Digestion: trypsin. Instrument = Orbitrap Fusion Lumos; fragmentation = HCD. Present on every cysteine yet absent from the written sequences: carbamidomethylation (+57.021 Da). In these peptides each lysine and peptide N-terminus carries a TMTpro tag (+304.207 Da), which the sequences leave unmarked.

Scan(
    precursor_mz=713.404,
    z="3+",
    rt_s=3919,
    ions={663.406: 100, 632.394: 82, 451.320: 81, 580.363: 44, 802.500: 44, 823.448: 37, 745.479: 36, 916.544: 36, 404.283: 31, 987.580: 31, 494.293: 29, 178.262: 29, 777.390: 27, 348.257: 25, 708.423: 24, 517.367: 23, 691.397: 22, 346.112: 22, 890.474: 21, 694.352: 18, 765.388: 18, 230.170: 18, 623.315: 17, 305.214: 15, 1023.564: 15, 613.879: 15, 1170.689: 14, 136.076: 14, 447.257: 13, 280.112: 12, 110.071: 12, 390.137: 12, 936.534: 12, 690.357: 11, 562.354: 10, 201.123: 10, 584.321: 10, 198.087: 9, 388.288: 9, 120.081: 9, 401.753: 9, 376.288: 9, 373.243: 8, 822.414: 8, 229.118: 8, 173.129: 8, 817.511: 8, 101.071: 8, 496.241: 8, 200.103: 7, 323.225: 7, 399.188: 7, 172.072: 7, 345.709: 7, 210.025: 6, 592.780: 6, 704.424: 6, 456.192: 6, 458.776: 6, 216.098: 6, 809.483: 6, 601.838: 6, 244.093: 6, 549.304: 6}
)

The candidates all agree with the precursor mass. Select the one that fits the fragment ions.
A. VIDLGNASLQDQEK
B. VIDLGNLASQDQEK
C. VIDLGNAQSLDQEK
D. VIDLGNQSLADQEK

C: VIDLGNAQSLDQEK.

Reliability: confident
What each peak is: y1 at 451.320 | y2 at 580.363 | y3 at 708.423 | y4 at 823.448 | y5 at 936.534 | y6 at 1023.564 | b1 at 404.283 | b2 at 517.367 | b3 at 632.394 | b4 at 745.479 | b5 at 802.500 | b6 at 916.544 | b7 at 987.580 | y2-H2O at 562.354 | y3-NH3 at 691.397 | y3-H2O 2+ at 345.709 | a1 at 376.288 | int. GN at 172.072 | int. SL-CO at 173.129 | int. QS-H2O at 198.087 | int. AQ at 200.103 | int. SL at 201.123 | int. QS at 216.098 | int. ID at 229.118 | int. DQ at 244.093 | immonium Q at 101.071 | cleaved tag at 305.214